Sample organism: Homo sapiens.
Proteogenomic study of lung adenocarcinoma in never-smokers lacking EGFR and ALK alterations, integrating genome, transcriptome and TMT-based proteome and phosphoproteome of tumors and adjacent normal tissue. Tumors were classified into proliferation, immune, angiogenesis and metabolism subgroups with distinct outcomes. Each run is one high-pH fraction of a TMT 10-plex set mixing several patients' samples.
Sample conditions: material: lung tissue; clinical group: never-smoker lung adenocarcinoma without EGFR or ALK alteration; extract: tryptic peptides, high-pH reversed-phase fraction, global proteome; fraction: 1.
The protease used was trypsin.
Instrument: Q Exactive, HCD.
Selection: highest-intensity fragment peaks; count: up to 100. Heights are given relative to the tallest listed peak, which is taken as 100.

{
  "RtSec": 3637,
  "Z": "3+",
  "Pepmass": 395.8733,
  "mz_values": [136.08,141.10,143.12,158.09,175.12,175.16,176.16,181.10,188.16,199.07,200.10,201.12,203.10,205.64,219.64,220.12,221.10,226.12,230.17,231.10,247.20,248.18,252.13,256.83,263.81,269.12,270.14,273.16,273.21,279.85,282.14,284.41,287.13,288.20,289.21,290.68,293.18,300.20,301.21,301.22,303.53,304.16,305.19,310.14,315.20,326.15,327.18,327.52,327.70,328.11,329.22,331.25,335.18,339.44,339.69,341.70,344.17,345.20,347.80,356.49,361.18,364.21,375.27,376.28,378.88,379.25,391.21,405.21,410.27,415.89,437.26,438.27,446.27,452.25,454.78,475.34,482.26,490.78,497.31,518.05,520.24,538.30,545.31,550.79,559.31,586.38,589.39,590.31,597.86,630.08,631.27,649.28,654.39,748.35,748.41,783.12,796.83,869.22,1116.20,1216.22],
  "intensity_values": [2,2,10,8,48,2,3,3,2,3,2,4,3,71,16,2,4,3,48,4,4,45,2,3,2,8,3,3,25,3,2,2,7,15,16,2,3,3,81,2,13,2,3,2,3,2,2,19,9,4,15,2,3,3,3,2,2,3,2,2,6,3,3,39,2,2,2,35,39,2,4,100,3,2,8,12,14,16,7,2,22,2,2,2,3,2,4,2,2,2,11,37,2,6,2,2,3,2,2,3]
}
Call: [TMT6plex]-AHVEN[Deamidated]TER - very strong, 99%
Modified residues: a TMT 6/10/11-plex tag on the N-terminus and deamidation on N5
Elemental formula: C46[13C]4H81N14[15N]O18
Calculated mass: 1184.5989 Da
Error: -0.7 ppm
Organism: Homo sapiens
Stretches of unproven order: none
Explained peaks: {"158.09": "y1-NH3", "175.12": "y1", "203.10": "internal-TE-CO", "219.64": "b2 2+", "230.17": "cleaved tag", "231.10": "internal-TE", "273.21": "a1", "287.13": "y2-NH3", "301.21": "b1", "304.16": "y2", "391.21": "b5 2+", "405.21": "y3", "410.27": "a2", "438.27": "b2", "520.24": "y4", "631.27": "y5-H2O", "649.28": "y5", "748.35": "y6"}